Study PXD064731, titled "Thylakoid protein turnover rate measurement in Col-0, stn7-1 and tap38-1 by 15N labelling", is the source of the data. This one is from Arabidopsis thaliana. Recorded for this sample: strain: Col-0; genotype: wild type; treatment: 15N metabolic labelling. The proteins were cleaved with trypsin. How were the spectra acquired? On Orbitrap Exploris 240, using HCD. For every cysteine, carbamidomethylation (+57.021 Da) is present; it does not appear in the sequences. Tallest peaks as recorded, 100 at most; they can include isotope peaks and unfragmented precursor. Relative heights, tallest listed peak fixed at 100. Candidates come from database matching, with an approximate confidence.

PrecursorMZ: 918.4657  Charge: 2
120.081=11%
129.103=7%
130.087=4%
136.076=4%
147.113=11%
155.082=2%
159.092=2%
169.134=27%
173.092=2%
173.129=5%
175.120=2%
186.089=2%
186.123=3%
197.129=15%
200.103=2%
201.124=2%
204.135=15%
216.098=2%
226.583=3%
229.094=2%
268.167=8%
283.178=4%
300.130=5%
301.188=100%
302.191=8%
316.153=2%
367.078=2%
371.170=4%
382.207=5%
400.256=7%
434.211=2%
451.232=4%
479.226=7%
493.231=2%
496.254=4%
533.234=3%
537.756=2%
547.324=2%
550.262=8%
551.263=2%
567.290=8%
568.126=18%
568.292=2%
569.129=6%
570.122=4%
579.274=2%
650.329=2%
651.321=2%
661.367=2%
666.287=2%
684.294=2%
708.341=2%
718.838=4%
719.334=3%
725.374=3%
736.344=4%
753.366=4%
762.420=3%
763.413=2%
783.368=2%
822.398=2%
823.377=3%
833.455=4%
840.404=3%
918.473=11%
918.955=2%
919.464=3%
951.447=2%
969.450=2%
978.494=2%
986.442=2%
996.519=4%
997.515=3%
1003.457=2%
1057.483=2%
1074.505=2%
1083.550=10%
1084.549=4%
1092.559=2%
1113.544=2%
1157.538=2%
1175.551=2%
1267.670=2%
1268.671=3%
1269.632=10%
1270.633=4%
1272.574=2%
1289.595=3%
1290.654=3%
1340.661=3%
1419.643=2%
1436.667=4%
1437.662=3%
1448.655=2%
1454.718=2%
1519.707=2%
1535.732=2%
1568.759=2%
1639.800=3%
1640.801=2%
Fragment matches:
y(1) +K	147.113
y(2) +G	204.135
y(3) +P	301.188
y(4) +V	400.256
y(5) +F	547.324
y(6) +N	661.367
y(7) +T	762.420
y(8) +A	833.455
y(9) +Y	996.519
y(10) +S	1083.550
y(11) +W	1269.632
y(12) +A	1340.661
y(13) +N	1454.718
y(14) +N	1568.759
y(15) +A	1639.800
b(2) +PV	197.129
b(3) +A	268.167
b(4) +N	382.207
b(5) +N	496.254
b(6) +A	567.290
b(7) +W	753.366
b(8) +S	840.404
b(10) +YA	1074.505
b(11) +T	1175.551
b(12) +N	1289.595
b(13) +F	1436.667
b(14) +V	1535.732
y(1)-H2O	129.103
y(1)-NH3	130.087
y(2)-H2O	186.123
y(3)-H2O	283.178
b(5)-NH3	479.226
b(6)-NH3	550.262
b(7)-NH3	736.344
b(8)-H2O	822.398
b(8)-NH3	823.377
b(9)-NH3	986.442
b(10)-NH3	1057.483
b(11)-H2O	1157.538
b(12)-NH3	1272.574
b(13)-NH3	1419.643
a(2)	169.134
a(7)	725.374
internal-PG	155.082
internal-AT	173.092
internal-AN	186.089
internal-TN	216.098
internal-NN	229.094
internal-ANN	300.130
internal-ANNA	371.170
immonium F	120.081
immonium Y	136.076
immonium W	159.092
y(3) iso1	302.191
b(6)-NH3 iso1	551.263
b(6) iso1	568.292
y(9) iso1	997.515
y(10) iso1	1084.549
y(11) iso1	1270.633
b(13) iso1	1437.662
y(15) iso1	1640.801
First choice: PVANNAWSYATNFVPGK (99%)
PTMs: none
Elemental formula: C85H122N22O24
Monoisotopic mass: 1834.9002 Da
Error: +9.0 ppm
Bonds covered: 15 of 16
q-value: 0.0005
Neutral mass: 1834.917 Da
Termini: one end was not made by the enzyme
Stretches of unproven order: P1-V2